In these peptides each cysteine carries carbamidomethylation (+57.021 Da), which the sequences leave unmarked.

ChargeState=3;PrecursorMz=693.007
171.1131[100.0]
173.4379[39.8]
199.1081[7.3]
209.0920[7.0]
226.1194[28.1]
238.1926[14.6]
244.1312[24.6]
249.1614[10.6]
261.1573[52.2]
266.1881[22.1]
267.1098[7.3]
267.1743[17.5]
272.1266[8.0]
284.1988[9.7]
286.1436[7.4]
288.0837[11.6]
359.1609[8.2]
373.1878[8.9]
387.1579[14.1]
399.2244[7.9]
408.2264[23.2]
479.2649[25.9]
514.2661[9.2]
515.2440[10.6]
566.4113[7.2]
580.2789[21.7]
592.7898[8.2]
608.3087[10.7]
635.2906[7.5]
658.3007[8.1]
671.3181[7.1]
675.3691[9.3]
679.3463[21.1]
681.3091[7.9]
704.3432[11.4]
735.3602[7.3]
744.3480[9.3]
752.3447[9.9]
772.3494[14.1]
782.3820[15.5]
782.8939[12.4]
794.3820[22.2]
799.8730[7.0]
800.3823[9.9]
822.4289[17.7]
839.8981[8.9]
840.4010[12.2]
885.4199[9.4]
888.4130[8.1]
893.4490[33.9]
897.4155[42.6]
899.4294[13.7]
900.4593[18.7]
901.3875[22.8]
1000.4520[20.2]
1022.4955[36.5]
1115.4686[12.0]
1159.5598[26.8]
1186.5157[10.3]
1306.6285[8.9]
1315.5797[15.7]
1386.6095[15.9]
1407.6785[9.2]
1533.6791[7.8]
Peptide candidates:
1) [+43.0058]-LKDNGVTFHEVDAEAFNK - 85%
PTMs: carbamylation on the N-terminus
Formula: C91H137N25O31
Intensity explained: 40%
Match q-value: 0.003
Protein match: Bacterial extracellular solute-binding protein, family 7 (HMPREF0397_0438, D5RB53)
Neutral mass: 2075.999 Da
Order not fixed by the main ion series: L1-N4, N17-K18
Ion assignments: {"y2-NH3+": 244.1312, "y2+": 261.1573, "internal AEA": 272.1266, "b5++": 286.1436, "y3+": 408.2264, "y4+": 479.2649, "b4+": 514.2661, "y10++": 580.2789, "b10++": 592.7898, "y5+": 608.3087, "y6+": 679.3463, "y12++": 704.3432, "b13++": 735.3602, "y14++": 782.3820, "y7+": 794.3820, "b14++": 799.8730, "y16-NH3++": 888.4130, "y8+": 893.4490, "b8-H2O+": 900.4593, "y9+": 1022.4955, "y10+": 1159.5598, "y11+": 1306.6285, "y12+": 1407.6785}

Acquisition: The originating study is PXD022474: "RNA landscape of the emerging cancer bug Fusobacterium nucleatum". The sample comes from Fusobacterium nucleatum subsp. nucleatum ATCC 23726. The sample: strain: ATCC 23726. Digested with trypsin. The instrument in this experiment was Orbitrap Fusion; ions were fragmented by HCD.